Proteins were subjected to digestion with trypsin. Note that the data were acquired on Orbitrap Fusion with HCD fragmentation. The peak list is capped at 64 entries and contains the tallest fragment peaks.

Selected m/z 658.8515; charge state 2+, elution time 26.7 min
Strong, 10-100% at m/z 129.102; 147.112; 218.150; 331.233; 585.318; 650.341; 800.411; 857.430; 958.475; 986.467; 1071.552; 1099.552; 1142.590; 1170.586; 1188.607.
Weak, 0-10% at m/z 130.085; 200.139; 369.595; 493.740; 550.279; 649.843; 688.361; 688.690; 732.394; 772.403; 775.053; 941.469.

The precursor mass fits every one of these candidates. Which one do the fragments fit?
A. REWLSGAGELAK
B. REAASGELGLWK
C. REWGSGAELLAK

A: REWLSGAGELAK.

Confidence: 0.99
Ion assignments: 129.102 y1-H2O, 130.085 y1-NH3, 147.112 y1, 200.139 y2-H2O, 218.150 y2, 331.233 y3, 493.740 b9 2+, 550.279 b10 2+, 585.318 b4, 649.843 prec-H2O 2+, 650.341 prec-NH3 2+, 732.394 y8, 800.411 b7, 857.430 b8, 958.475 a9, 986.467 b9, 1071.552 a10, 1099.552 b10, 1142.590 y11-H2O, 1170.586 b11